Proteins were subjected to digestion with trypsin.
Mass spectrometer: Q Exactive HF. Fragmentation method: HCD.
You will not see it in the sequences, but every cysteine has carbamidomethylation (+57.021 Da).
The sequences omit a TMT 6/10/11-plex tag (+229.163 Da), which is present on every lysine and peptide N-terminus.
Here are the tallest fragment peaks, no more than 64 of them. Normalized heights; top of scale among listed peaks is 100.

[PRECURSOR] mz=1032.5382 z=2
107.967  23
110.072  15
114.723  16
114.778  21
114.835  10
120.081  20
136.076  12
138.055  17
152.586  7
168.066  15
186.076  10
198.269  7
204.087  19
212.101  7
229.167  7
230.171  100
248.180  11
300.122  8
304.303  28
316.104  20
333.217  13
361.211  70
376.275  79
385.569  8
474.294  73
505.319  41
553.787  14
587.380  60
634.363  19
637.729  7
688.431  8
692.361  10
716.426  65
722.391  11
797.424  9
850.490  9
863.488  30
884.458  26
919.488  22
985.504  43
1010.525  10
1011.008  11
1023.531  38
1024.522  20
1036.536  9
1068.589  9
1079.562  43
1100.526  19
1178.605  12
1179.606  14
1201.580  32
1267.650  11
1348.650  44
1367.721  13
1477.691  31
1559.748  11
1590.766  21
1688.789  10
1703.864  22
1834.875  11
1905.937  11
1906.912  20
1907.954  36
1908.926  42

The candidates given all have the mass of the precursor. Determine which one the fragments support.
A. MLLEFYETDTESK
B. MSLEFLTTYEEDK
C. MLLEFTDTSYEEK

C, namely MLLEFTDTSYEEK.

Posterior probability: 0.99
Peak assignments:
  230.171 intact tag
  376.275 y1+
  474.294 b2+
  361.211 b1+
  716.426 b4+
  587.380 b3+
  1348.650 y9+
  1079.562 b7+
  985.504 y6+
  505.319 y2+
  1023.531 precursor-H2O++
  1201.580 y8+
  1477.691 y10+
  863.488 b5+
  884.458 y5+
  1703.864 y12+
  1590.766 y11+
  120.081 Imm-F
  634.363 y3+
  1100.526 y7+
  333.217 a1+
  136.076 Imm-Y
  1267.650 b9+
  1559.748 b11+
  1688.789 b12+
  797.424 y4+
  688.431 a4+